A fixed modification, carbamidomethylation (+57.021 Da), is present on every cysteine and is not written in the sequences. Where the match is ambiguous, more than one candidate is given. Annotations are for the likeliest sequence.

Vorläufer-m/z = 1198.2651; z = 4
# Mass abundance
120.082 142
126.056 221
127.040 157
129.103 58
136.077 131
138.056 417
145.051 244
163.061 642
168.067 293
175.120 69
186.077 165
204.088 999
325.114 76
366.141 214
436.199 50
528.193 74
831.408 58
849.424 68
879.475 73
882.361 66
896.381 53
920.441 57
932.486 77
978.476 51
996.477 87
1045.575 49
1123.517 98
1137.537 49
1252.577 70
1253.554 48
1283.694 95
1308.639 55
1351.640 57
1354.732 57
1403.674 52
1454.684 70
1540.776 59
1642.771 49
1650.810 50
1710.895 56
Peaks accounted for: no ion series assigned
Call: no peptide assigned
Neutral mass: 4789.031 Da

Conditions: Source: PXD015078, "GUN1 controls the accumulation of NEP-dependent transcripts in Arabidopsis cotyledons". The sample was taken from Arabidopsis thaliana. Recorded for this sample: strain: Col-0; genotype: wild type; material: seedlings (cotyledons); treatment: lincomycin; time: 6 days after sowing; extract: soluble protein fraction. Digestion was done with trypsin. What were the spectra measured on? Q Exactive.